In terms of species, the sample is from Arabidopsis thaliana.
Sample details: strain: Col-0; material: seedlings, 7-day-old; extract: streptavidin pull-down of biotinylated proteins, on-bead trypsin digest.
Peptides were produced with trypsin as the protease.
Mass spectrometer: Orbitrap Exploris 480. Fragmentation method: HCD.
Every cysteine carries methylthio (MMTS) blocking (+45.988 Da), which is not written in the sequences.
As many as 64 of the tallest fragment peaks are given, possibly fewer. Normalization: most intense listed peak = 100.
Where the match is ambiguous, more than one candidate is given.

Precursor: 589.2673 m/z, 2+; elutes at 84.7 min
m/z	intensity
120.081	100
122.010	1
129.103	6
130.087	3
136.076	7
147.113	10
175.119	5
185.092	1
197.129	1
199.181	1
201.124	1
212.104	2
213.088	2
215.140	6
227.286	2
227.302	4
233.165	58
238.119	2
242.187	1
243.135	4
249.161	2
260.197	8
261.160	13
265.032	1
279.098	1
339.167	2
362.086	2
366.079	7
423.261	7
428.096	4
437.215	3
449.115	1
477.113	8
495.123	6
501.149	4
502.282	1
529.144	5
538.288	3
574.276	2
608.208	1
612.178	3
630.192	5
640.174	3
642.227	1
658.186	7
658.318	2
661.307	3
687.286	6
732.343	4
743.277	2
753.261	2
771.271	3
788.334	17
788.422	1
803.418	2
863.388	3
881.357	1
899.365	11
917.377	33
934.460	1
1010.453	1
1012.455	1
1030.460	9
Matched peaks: 147.113 = y1 +K, 260.197 = y2 +I, 423.261 = y3 +Y, 538.288 = y4 +D, 687.286 = y5 +C, 788.334 = y6 +T, 917.377 = y7 +E, 1030.460 = y8 +L, 261.160 = b2 +FL, 129.103 = y1-18, 130.087 = y1-17, 242.187 = y2-18, 899.365 = y7-18, 1012.455 = y8-18, 233.165 = a2, 215.140 = int(LE-28), 243.135 = int(LE), 265.032 = int(CD), 279.098 = int(DY), 366.079 = int(TCD), 428.096 = int(CDY), 495.123 = int(ETCD), 529.144 = int(TCDY), 120.081 = F immonium, 136.076 = Y immonium
Proposed peptide: FLETCDYIK (very high, 99%)
Modifications: only the fixed ones | Elemental formula: C53H80N10O16S2 | Calculated monoisotopic mass: 1176.5195 Da | Precursor error: +0.4 ppm | Explained intensity: 78% | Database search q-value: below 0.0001 | Precursor neutral mass: 1176.520 Da | Order not fixed by the main ion series: none